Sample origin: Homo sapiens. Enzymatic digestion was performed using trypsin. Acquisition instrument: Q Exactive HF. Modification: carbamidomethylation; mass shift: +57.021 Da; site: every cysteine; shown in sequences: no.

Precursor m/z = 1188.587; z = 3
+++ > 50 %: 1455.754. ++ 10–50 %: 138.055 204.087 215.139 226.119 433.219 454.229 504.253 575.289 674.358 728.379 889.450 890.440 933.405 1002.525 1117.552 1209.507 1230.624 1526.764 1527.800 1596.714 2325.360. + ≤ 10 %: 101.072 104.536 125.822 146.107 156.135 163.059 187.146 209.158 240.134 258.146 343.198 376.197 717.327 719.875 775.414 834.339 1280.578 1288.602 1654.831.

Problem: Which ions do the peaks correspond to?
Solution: imm(Q) = 101.07; int(TL) = 215.14; int(PQ) = 226.12; int(GVT-H2O) = 240.13; int(GVT) = 258.15; int(TLQ) = 343.20; y4 = 376.20; y5 = 433.22; int(PQLD) = 454.23; y6 = 504.25; y7 = 575.29; y8 = 674.36; y15-NH3++ = 719.88; y15++ = 728.38; y9 = 775.41; b7 = 834.34; y10 = 889.45; b8 = 933.41; y11 = 1002.53; y12 = 1117.55; b10 = 1209.51; y13 = 1230.62; b11 = 1280.58; y15 = 1455.75; y16 = 1526.76; b15 = 1596.71; y17 = 1654.83

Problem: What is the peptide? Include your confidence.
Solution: YAGEFEHVFEASTAGVTLQAPQLDINTVAAGGGSR
Match confidence: 99%
Close rivals: none close

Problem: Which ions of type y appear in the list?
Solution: y4, y5, y6, y7, y8, y9, y10, y11, y12, y13, y15, y16 and y17.

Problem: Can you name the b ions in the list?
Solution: b7, b8, b10, b11 and b15.